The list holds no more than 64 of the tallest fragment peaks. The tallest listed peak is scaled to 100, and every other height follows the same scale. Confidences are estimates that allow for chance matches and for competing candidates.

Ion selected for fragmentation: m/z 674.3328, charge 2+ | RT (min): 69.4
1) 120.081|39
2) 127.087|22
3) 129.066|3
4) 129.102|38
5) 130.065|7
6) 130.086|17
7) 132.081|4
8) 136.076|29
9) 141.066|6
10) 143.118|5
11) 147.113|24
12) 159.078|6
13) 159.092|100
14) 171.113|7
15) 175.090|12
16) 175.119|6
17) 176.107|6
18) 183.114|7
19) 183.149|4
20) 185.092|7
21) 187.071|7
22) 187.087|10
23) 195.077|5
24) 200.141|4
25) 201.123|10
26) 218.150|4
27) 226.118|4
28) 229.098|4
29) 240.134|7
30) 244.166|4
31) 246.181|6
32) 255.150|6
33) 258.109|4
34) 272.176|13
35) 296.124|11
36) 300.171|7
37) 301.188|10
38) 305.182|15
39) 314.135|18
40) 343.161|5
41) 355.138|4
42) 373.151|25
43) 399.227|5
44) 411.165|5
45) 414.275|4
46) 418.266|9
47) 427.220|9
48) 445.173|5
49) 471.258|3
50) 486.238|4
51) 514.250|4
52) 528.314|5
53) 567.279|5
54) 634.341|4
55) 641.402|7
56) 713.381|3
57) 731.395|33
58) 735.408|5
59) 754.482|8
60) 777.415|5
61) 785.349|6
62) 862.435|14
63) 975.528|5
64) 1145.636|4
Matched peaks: y(1) = 147.113, y(2) = 218.150, y(3) = 305.182, y(4) = 418.266, y(6) = 634.341, y(7) = 731.395, y(8) = 862.435, y(9) = 975.528, b(2) = 187.071, b(3) = 373.151, b(4) = 486.238, y(1)-18 = 129.102, y(1)-17 = 130.086, y(2)-18 = 200.141, y(2)-17 = 201.123, y(7)-18 = 713.381, b(3)-18 = 355.138, a(2) = 159.078, internal PS = 185.092, internal WL-28 = 272.176, internal PSE-18 = 296.124, internal WL = 300.171, internal PSE = 314.135, internal PSEI = 427.220, internal MPSE = 445.173, internal PSEIS = 514.250, W immonium = 159.092
Match: GEWLMPSEISAK
Assignment confidence: confident
Next best: none found
Modified residues: none | Chemical formula: C60H94N14O19S | Residues the ladder does not order: G1-E2, S7-E8

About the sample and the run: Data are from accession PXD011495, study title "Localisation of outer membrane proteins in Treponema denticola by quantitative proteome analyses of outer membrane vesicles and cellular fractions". The sample under study is from Treponema denticola ATCC 35405. The sample: strain: ATCC 35405. enzyme=trypsin. MS/MS on Q Exactive, fragmentation by HCD.